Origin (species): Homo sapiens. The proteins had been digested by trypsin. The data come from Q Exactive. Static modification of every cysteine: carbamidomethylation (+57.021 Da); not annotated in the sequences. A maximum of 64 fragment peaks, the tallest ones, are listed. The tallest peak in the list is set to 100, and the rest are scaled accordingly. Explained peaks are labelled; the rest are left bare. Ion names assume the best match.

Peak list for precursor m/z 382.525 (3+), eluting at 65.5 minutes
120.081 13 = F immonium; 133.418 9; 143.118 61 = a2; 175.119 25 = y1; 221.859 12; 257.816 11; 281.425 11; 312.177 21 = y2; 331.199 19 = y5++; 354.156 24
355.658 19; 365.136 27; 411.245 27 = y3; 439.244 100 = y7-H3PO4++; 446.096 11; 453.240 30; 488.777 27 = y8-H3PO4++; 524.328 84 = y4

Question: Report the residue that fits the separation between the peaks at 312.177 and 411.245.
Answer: Peak-to-peak difference 99.068; matches valine (V), residue mass 99.068.

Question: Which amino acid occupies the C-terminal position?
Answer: R (arginine).

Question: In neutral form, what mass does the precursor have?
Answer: 1144.553 Da. Working: subtract the proton mass 1.00728 from the m/z, then multiply by 3.

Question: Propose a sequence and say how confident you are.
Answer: AVS[Phospho]FHLVHR, 99%

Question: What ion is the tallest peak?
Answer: Ion: y7-H3PO4++. m/z: 439.244. Corresponds to the last 7 residues (SFHLVHR), charge 2+ after loss of phosphoric acid.